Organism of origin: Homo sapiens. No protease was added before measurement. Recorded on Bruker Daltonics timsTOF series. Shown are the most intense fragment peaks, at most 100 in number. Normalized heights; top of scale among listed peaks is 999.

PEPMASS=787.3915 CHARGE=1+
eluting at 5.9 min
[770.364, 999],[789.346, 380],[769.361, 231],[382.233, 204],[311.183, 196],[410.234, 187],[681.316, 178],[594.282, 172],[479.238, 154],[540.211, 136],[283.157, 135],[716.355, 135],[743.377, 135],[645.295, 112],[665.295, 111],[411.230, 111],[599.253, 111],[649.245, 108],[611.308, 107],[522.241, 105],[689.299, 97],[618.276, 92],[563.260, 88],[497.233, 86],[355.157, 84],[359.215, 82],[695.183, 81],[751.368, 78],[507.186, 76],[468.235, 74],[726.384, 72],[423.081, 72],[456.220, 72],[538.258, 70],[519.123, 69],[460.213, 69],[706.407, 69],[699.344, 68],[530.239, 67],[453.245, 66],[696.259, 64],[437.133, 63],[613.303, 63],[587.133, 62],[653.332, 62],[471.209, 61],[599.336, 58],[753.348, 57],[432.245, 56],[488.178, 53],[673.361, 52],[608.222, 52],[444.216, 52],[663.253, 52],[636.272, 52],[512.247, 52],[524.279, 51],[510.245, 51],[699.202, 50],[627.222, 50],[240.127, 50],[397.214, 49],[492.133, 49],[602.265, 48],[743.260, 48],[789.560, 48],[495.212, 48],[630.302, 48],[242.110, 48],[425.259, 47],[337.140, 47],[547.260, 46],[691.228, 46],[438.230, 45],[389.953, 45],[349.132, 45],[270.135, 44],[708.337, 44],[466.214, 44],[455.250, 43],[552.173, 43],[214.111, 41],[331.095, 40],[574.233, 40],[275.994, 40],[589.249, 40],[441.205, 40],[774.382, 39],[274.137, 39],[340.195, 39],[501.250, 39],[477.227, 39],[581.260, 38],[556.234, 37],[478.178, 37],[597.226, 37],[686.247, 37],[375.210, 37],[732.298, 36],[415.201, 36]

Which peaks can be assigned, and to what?
y5 (477.227); y8 (716.355); b3 (240.127); b5 (410.234); b6 (524.279); b7 (611.308); y7-NH3 (602.265); b7-NH3 (594.282); b8-NH3 (681.316); precursor-H2O (769.361); precursor-NH3 (770.364); internal PAAVN (453.245); b5 13C (411.230)

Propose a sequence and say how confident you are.
APAAVNSSA
Confidence: very high, 98%